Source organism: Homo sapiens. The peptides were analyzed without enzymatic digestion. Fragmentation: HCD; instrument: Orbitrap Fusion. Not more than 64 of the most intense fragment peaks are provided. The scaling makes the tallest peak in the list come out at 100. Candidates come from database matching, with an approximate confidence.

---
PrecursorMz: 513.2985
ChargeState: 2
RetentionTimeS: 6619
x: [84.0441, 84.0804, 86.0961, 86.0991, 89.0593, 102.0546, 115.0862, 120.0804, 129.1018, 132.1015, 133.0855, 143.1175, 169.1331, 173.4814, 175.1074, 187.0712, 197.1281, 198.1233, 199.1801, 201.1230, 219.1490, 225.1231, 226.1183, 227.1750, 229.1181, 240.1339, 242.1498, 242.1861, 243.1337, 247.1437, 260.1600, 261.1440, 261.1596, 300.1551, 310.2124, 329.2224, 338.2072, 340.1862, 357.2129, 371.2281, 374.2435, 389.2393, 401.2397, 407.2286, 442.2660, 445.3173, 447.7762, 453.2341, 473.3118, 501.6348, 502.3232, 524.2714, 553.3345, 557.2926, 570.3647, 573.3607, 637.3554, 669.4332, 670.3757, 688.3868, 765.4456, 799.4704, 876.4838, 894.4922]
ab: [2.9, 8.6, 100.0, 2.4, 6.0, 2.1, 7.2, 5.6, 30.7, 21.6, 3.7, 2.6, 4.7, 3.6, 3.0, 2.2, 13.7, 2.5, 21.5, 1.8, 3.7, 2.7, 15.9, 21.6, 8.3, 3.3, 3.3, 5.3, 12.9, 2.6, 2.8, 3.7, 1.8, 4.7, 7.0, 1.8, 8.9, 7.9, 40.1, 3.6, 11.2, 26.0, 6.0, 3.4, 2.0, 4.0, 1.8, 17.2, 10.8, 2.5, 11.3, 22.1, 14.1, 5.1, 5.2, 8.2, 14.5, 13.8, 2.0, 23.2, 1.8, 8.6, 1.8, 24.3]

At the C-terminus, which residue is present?
L/I (leucine or isoleucine).

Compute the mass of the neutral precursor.
By the relation M = (m/z − 1.00728) × 2, M is 1024.582 Da.

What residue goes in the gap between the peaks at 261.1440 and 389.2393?
That is a gap of 128.0953, so it matches lysine (K) (residue mass 128.0950).

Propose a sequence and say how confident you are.
[-17.0265]-QLIDALKEL - 0.99

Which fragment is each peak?
y1 at 132.1015; y2 at 261.1440; y3 at 389.2393; y4 at 502.3232; y5 at 573.3607; y6 at 688.3868; y7(2+) at 401.2397; b2 at 225.1231; b3 at 338.2072; b4 at 453.2341; b5 at 524.2714; b6 at 637.3554; b7 at 765.4456; b8 at 894.4922; y2-H2O at 243.1337; y3-H2O at 371.2281; y6-H2O at 670.3757; b8-H2O at 876.4838; a1 at 84.0441; a2 at 197.1281; a3 at 310.2124; internal-DA at 187.0712; internal-ID-CO at 201.1230; internal-ID at 229.1181; internal-LK at 242.1861; internal-IDA at 300.1551; internal-ALKE at 442.2660; imm K-NH3 at 84.0804; imm L/I at 86.0961; imm E at 102.0546
Further peaks fit a co-eluting peptide: IIFVPVPQL [z=2] - b2 at 227.1750; y2 at 260.1600; y3 at 357.2129; b3 at 374.2435; b4 at 473.3118; y5 at 553.3345; b5 at 570.3647; b6 at 669.4332; y7 at 799.4704